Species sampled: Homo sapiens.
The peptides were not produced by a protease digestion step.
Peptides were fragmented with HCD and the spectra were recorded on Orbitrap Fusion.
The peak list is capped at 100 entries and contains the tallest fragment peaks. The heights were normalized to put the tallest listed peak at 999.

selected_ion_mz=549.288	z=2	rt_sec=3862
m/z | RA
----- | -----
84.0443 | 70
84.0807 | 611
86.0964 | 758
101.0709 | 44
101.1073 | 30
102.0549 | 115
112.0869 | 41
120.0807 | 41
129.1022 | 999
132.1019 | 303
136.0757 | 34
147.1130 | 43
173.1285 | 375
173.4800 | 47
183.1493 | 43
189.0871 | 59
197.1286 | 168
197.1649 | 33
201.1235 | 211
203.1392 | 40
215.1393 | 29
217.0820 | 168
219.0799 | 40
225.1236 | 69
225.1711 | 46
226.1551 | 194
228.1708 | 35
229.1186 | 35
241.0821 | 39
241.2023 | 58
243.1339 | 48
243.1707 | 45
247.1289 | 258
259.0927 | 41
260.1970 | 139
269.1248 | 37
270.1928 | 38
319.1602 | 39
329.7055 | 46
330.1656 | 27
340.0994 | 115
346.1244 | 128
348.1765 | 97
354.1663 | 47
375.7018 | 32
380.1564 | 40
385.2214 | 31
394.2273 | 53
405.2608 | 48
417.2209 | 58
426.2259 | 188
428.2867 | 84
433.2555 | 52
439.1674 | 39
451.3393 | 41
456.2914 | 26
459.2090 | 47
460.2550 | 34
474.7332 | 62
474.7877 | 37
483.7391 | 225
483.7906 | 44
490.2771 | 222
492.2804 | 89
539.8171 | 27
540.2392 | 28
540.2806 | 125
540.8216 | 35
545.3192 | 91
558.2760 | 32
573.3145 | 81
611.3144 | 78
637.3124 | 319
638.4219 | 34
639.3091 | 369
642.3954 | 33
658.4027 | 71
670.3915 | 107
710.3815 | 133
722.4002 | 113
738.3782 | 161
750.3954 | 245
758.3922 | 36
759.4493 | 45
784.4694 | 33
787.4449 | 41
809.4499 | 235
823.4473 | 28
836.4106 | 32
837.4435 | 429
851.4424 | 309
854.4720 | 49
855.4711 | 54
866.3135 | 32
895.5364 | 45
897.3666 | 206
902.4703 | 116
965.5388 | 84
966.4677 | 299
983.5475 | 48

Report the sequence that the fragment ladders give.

A neutral mass of 1096.561 Da follows from the precursor at m/z 549.288 with charge 2+.

y fragments, read from the C-terminus, starting with one water and one proton (19.018):
y1 132.1019: +113.0841 = L/I
y2 247.1289: +115.0270 = D
y3 348.1765: +101.0476 = T
Difference between MH+ and the last y ion: 749.39 = an unresolved gap

b series from the N-terminal end, starting value H+ (1.007):
b2 270.1928: +269.1855 = possibly L/I + R
b3 433.2555: +163.0627 = Y
b4 490.2771: +57.0216 = G
b5 637.3124: +147.0353 = M(+15.99)
b6 750.3954: +113.0830 = L/I
b7 851.4424: +101.0470 = T
b8 966.4677: +115.0253 = D
Subtracting water and the last b ion from MH+: 113.09 = L/I

That gives [269.1855]YGM[Oxidation]LTDL; these steps do not settle the rest. Mass does not tell L from I, so L stands for either.

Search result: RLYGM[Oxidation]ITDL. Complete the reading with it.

269.1855: RL, 269.185 by calculation
Whole peptide: calculated 1096.559 Da, measured 1096.561.

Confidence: 99%
Assignments: 86.0964 imm(L/I) | 112.0869 imm(R-NH3) | 132.1019 y1 | 136.0757 imm(Y) | 229.1186 y2-H2O | 247.1289 y2 | 270.1928 b2 | 319.1602 b5(2+) | 330.1656 y3-H2O | 348.1765 y3 | 375.7018 b6(2+) | 405.2608 a3 | 417.2209 b7-H2O(2+) | 426.2259 b7(2+) | 433.2555 b3 | 474.7332 b8-H2O(2+) | 483.7391 b8(2+) | 490.2771 b4 | 540.2806 p-H2O(2+) | 573.3145 b5-CH4SO | 637.3124 b5 | 722.4002 a6 | 750.3954 b6 | 787.4449 b7-CH4SO | 823.4473 a7 | 851.4424 b7 | 902.4703 b8-CH4SO | 966.4677 b8